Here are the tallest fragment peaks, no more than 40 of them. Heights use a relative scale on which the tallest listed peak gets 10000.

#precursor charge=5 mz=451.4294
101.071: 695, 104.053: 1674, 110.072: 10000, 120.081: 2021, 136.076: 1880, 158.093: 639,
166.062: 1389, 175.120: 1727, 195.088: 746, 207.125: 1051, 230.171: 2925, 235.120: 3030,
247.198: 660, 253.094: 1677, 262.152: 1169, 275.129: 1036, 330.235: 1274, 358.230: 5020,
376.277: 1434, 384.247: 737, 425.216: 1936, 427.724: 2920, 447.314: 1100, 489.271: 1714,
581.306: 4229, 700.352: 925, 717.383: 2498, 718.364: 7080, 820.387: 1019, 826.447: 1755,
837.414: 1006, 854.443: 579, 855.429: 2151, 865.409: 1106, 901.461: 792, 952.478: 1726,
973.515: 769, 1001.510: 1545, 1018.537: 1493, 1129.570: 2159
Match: (tmt)-QMLDHFQATPHHGVYSR, very high
Modifications: a TMT 6/10/11-plex tag on the N-terminus
Elemental formula: C97[13C]4H150N29[15N]O27S
Error: -0.3 ppm
Share of listed intensity explained: 86%
Cleavages seen: 13 of 16
Protein match: Dipeptidyl peptidase 9 (DPP9, Q86TI2)
Position in protein: 107-123
Protein's organism: Homo sapiens
Precursor neutral mass: 2252.111 Da
Explained peaks:
m/z 101.071: imm Q
m/z 104.053: imm M
m/z 110.072: imm H
m/z 120.081: imm F
m/z 136.076: imm Y
m/z 158.093: y1-NH3
m/z 175.120: y1
m/z 195.088: HG internal
m/z 207.125: PH-CO internal
m/z 230.171: cleaved tag
m/z 235.120: PH internal
m/z 253.094: DH internal
m/z 262.152: y2
m/z 330.235: a1
m/z 358.230: b1
m/z 425.216: y3
m/z 427.724: b5 2+
m/z 489.271: b2
m/z 581.306: y5
m/z 700.352: y12 2+
m/z 717.383: b4
m/z 718.364: y6
m/z 826.447: a5
m/z 837.414: b5-NH3
m/z 854.443: b5
m/z 855.429: y7
m/z 952.478: y8
m/z 973.515: a6
m/z 1001.510: b6
m/z 1129.570: b7

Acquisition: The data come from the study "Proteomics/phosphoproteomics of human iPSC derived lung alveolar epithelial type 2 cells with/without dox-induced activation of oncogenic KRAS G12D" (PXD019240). Organism: Homo sapiens. Experimental condition: strain: iPSC line with NKX2-1 GFP and SFTPC tdTomato reporters; material: iPSC-derived alveolar epithelial type 2 cells; genotype: doxycycline-inducible KRAS G12D in AAVS1; extract: whole proteome; tmt mix: doxycycline vs vehicle. The proteins underwent trypsin digestion. The mass spectrometer used for acquisition was Q Exactive HF-X. Fragments with a clear isotope pattern were recalculated as singly charged ions.